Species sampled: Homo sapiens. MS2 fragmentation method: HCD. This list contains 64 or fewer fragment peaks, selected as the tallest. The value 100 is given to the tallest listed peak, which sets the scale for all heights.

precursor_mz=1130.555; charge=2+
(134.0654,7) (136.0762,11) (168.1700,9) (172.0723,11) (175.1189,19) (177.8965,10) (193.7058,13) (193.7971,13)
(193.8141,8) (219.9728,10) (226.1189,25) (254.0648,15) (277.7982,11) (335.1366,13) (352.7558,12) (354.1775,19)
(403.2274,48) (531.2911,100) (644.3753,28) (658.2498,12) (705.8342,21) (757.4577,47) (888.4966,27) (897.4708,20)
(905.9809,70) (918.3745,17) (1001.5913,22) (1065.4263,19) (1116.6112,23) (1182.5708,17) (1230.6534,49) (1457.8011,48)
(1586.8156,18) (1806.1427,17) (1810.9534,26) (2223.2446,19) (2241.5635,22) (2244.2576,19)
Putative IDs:
  NGYDPQQNLNDLMLLQLDR [0.99]
PTMs: none
Intensity explained: 64%
Taxon: Homo sapiens
Peaks accounted for: [(175.1189, "y1"), (403.2274, "y3"), (531.2911, "y4"), (644.3753, "y5"), (757.4577, "y6"), (888.4966, "y7"), (1001.5913, "y8"), (1116.6112, "y9"), (1230.6534, "y10"), (1810.9534, "y15"), (905.9809, "y15++"), (172.0723, "b2"), (335.1366, "b3"), (897.4708, "y15-NH3++"), (658.2498, "b6-NH3"), (226.1189, "internal PQ"), (354.1775, "internal PQQ"), (136.0762, "immonium Y")]